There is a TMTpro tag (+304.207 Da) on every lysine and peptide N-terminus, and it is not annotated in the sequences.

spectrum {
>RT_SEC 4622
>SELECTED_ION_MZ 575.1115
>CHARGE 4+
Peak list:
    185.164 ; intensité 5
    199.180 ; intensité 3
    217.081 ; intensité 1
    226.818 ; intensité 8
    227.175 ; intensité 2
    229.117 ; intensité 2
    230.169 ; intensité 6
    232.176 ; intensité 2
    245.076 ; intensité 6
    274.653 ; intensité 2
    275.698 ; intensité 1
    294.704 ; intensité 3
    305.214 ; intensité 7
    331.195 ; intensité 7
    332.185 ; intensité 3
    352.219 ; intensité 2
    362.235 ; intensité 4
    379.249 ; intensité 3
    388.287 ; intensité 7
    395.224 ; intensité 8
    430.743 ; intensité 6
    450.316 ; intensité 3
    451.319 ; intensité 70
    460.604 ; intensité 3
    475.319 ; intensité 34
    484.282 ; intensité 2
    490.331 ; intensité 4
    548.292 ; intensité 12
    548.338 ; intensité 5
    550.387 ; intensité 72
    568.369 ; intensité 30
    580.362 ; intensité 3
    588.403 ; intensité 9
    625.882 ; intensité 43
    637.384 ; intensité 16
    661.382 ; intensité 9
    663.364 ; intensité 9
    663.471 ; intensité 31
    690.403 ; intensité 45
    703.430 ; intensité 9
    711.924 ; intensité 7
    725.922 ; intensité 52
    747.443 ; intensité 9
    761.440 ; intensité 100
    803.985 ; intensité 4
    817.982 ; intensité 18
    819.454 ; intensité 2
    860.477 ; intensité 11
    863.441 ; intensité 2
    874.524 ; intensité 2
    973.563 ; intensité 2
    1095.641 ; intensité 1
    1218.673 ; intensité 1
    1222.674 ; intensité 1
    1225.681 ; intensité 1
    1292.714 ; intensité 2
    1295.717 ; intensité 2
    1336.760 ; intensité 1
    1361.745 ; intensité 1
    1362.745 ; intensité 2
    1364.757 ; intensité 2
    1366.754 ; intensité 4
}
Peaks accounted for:
  761.440 b9++
  550.387 y2+
  451.319 y1+
  725.922 b8++
  690.403 b7++
  625.882 b6++
  475.319 b2+
  663.471 y3+
  568.369 b5++
  817.982 b10++
  588.403 b3+
  663.364 internal-DKD
  703.430 b4+
  305.214 cleaved tag
  245.076 internal-DE
  548.338 internal-DK
  362.235 b1+
  199.180 internal-LI-CO
  874.524 b11++
  229.117 internal-ID
  227.175 internal-LI
  275.698 y2++
  217.081 internal-DE-CO
Call: GLIDKDEAAILVK 99%
Chemical formula: C86[13C]21H184N18[15N]6O29
Calculated monoisotopic mass: 2296.4188 Da
Precursor mass error: -0.8 ppm
Matched intensity: 77%
Cleavages seen: 12 of 12
Order not shown by the fragments: none
Another precursor seems to contribute: QDLQALLGKE [z=3] - y2+ 580.362, y3+ 637.384, b3+ 661.382, b5+ 860.477, b6+ 973.563

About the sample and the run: Protein cleavage by trypsin. Data acquired on Orbitrap Fusion Lumos.